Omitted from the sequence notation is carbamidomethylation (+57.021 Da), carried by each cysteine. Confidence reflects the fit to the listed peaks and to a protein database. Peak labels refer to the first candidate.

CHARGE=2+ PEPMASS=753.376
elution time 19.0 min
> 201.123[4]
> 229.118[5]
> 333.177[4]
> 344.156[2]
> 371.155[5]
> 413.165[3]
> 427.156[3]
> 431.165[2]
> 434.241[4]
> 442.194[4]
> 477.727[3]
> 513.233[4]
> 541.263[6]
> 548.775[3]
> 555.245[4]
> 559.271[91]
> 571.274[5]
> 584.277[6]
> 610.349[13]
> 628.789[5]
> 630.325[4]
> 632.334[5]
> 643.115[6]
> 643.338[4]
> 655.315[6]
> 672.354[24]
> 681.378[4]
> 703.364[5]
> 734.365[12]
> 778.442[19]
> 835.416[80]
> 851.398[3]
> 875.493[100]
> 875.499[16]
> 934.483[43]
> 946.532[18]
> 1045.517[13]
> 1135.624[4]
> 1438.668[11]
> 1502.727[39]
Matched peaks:
333.177 y3 +GEK
559.271 y5 +PE
672.354 y6 +L
835.416 y7 +Y
934.483 y8 +V
229.118 b2 +VE
541.263 y5-18
1045.517 y9-17
555.245 b5-17
201.123 a2
344.156 int. TNQ
413.165 int. PEGE
Rank 1: VETNQVYLPEGEK [0.99]
Modified residues: none
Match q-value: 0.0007
Order not fixed by the main ion series: V1-E2, T3-Q5, P9-E10, G11-K13

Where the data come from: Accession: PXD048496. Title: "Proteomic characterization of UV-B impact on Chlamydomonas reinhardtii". This one is from Chlamydomonas reinhardtii. Digestion protease: trypsin. Recorded on Q Exactive HF.